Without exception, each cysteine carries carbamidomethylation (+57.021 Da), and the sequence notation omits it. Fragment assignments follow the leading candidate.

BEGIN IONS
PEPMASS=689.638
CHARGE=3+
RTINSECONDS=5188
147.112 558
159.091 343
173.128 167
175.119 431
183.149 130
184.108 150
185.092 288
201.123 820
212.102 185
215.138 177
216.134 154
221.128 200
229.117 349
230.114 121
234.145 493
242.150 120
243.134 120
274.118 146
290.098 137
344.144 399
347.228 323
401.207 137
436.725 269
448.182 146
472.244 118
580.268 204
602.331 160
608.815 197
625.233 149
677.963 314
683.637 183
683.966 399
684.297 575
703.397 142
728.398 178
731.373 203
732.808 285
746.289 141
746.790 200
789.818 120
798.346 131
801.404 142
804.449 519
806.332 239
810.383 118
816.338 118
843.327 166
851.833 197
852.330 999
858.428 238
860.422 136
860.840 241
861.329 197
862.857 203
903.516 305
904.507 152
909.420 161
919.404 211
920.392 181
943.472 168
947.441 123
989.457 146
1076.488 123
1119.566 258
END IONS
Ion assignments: 147.112: y1 +K, 234.145: y2 +S, 347.228: y3 +I, 798.346: y14^2, 862.857: y15^2 +E, 919.404: y16^2 +I, 230.114: b2 +QT, 472.244: b4 +IE, 216.134: y2-H2O, 732.808: y13-NH3^2, 789.818: y14-NH3^2, 212.102: b2-H2O, 683.637: parent-H2O^3, 683.966: parent-NH3^3, 684.297: parent-NH3^3 M+1
Matches:
1. QTIENSQGAYQEAFDISK, carrying a calcium ion in place of two protons (+37.947 Da) at an undetermined site | very low

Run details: The biological source of the sample is Mus musculus. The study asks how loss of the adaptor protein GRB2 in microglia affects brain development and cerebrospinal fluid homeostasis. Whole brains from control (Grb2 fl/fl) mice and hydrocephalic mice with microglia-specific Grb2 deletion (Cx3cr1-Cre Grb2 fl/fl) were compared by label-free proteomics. Experimental condition: material: whole brain; genotype: microglia-specific Grb2 knockout (Cx3cr1-Cre Grb2 fl/fl); health: hydrocephalus. The protease used was trypsin. Data were collected with HCD fragmentation on Q Exactive Plus.